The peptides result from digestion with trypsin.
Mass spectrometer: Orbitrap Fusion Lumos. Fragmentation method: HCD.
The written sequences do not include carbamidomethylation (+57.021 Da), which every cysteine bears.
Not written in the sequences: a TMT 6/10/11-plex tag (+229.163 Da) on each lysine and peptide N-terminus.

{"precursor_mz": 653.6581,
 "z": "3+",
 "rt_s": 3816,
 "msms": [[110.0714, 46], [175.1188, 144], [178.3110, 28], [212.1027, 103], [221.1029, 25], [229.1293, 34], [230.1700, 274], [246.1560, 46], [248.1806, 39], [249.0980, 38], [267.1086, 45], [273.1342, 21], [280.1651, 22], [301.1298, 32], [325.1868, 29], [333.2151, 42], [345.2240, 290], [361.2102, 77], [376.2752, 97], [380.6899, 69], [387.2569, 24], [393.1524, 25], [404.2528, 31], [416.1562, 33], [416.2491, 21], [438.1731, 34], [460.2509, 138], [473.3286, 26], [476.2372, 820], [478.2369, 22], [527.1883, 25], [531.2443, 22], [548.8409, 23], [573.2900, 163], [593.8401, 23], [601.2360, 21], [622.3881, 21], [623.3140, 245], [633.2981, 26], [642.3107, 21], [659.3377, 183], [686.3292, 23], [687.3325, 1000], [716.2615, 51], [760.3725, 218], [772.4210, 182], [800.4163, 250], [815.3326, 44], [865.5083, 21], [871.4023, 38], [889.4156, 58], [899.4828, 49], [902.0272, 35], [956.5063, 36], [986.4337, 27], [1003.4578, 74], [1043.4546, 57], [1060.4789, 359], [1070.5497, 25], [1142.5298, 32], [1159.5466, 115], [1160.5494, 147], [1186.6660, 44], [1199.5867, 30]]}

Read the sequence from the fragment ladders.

The precursor has m/z 653.6581 and charge 3+, which gives a neutral mass of 1957.952 Da.

y series, C-terminal end first, starting from the mass of water plus a proton (19.018):
y1 175.1188: +156.1010 = R
y2 246.1560: +71.0372 = A
y3 345.2240: +99.0680 = V
y4 460.2509: +115.0269 = D
y5 623.3140: +163.0631 = Y
y6 760.3725: +137.0585 = H
y7 889.4156: +129.0431 = E
y8 1003.4578: +114.0422 = N
y9 1060.4789: +57.0211 = G
y10 1159.5466: +99.0677 = V
The whole peptide (MH+) lies 799.41 above the last y ion, matching residues left unassigned

Series: b; read from: N-terminus; start: a proton (1.007):
b1 361.2102: +360.2029 = M with the terminal +229.16
b2 476.2372: +115.0270 = D
b3 573.2900: +97.0528 = P
b4 687.3325: +114.0425 = N
b5 800.4163: +113.0838 = L/I
b6 899.4828: +99.0665 = V
b7 956.5063: +57.0235 = G
b8 1070.5497: +114.0434 = N
b9 1199.5867: +129.0370 = E

Spectrum assigned to MDPNIVGNEHYDVAR (calc. 1957.952 Da). The steps do not tell L from I, so the letters chosen there are not shown by the ladders.

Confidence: high
Interpreted peaks:
- immonium H, 110.0714
- y1+, 175.1188
- internal-PN, 212.1027
- y2-NH3+, 229.1293
- whole tag, 230.1700
- y2+, 246.1560
- internal-EH-H2O, 249.0980
- internal-EH, 267.1086
- internal-HY-CO, 273.1342
- internal-HY, 301.1298
- internal-PNI, 325.1868
- a1+, 333.2151
- y3+, 345.2240
- b1+, 361.2102
- y6++, 380.6899
- internal-HYD, 416.1562
- internal-GNEH, 438.1731
- y4+, 460.2509
- b2+, 476.2372
- b3+, 573.2900
- y5+, 623.3140
- a4+, 659.3377
- b4+, 687.3325
- y6+, 760.3725
- a5+, 772.4210
- b5+, 800.4163
- y7-H2O+, 871.4023
- y7+, 889.4156
- b6+, 899.4828
- b7+, 956.5063
- y8-NH3+, 986.4337
- y8+, 1003.4578
- y9-NH3+, 1043.4546
- y9+, 1060.4789
- b8+, 1070.5497
- y10-NH3+, 1142.5298
- y10+, 1159.5466
- y10+ isotope, 1160.5494
- b9+, 1199.5867